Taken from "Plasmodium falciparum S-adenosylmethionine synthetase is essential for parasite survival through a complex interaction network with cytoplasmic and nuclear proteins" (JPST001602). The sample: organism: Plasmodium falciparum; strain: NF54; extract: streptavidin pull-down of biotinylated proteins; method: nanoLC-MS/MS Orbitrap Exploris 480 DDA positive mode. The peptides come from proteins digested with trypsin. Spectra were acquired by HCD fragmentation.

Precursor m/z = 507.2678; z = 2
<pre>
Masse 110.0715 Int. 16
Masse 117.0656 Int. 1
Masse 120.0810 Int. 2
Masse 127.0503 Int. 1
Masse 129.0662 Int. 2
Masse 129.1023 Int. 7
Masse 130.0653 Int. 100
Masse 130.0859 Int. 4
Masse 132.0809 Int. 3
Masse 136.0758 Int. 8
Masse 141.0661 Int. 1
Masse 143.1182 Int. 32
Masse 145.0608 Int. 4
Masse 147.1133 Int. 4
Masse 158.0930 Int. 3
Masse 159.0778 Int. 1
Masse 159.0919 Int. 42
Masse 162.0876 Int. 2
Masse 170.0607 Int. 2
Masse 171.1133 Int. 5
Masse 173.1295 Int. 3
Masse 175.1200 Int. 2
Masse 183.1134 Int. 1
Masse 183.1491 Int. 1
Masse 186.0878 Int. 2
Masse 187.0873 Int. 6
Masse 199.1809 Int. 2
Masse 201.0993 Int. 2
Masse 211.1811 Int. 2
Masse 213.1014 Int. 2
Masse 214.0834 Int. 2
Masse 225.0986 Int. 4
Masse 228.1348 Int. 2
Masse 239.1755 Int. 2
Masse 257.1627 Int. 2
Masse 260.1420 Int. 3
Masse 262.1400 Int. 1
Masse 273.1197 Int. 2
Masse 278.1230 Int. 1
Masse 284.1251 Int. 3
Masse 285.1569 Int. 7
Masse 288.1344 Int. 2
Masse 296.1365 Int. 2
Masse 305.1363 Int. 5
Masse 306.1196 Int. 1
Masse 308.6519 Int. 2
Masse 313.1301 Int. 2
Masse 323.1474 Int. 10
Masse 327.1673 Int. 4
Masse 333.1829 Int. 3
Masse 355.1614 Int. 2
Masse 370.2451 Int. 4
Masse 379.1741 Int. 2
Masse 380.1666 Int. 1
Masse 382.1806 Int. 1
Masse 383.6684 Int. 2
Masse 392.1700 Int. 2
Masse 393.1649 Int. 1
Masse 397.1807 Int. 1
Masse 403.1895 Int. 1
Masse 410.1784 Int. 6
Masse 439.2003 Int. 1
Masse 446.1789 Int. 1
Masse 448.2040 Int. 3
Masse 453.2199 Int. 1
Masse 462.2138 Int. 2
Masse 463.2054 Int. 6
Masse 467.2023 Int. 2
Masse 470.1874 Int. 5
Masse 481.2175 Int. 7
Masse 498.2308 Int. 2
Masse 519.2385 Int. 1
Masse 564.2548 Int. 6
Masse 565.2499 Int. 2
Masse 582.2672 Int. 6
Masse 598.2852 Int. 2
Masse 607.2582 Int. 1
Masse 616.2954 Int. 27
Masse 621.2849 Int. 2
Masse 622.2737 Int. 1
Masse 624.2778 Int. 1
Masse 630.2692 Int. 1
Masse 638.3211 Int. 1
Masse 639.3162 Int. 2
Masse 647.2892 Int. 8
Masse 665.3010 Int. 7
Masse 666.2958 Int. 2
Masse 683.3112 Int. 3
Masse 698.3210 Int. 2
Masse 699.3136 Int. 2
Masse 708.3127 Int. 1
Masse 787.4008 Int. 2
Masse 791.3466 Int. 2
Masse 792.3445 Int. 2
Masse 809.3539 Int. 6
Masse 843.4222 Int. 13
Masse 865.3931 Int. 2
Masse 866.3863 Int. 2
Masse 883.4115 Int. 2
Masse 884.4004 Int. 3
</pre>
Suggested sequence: GIGGIPADADK 99%
Mods: none; Molecular formula: C43H72N12O16; Precursor mass error: +2.1 ppm; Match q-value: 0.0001; Measured neutral mass: 1012.521 Da
Fragment annotation: {"143.1182": "a2", "616.2954": "y6", "843.4222": "y9", "285.1569": "b4", "129.1023": "y1-H2O", "171.1133": "b2", "470.1874": "PADAD internal", "147.1133": "y1", "130.0859": "y1-NH3", "284.1251": "PAD internal", "448.2040": "y4", "308.6519": "y6 2+", "355.1614": "PADA internal", "257.1627": "a4", "598.2852": "y6-H2O", "228.1348": "b3", "262.1400": "y2", "519.2385": "y5"}